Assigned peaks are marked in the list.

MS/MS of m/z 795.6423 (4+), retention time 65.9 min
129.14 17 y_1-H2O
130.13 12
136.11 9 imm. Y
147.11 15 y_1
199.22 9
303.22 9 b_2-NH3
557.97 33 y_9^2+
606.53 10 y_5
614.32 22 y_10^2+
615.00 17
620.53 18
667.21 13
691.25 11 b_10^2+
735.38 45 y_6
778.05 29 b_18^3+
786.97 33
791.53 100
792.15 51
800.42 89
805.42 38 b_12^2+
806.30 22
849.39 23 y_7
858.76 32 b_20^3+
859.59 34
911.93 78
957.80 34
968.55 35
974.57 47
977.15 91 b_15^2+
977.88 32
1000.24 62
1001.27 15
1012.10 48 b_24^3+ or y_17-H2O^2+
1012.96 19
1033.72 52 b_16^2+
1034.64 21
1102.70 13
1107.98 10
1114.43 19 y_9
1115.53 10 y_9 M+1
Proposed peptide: YRYERLEEQLNDLTELHQNEMTNLK, 0.90
Elemental formula: C136H215N39O47S; Monoisotopic mass: 3178.5353 Da; Mass error: +1.5 ppm; Matched intensity: 40%; Backbone bonds with an ion: 8 of 24; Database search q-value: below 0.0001; Measured neutral mass: 3178.540 Da

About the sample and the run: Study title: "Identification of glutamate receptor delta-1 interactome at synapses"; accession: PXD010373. Sample from Mus musculus. The sample: strain: Swiss; material: brain synaptic membrane fraction; time: postnatal day 15; extract: immunoprecipitation, on-bead tryptic digest. Proteolysis: trypsin. Mass spectrometer Orbitrap Fusion Lumos, fragmentation HCD. Expect fragment mass errors of up to 0.5 m/z.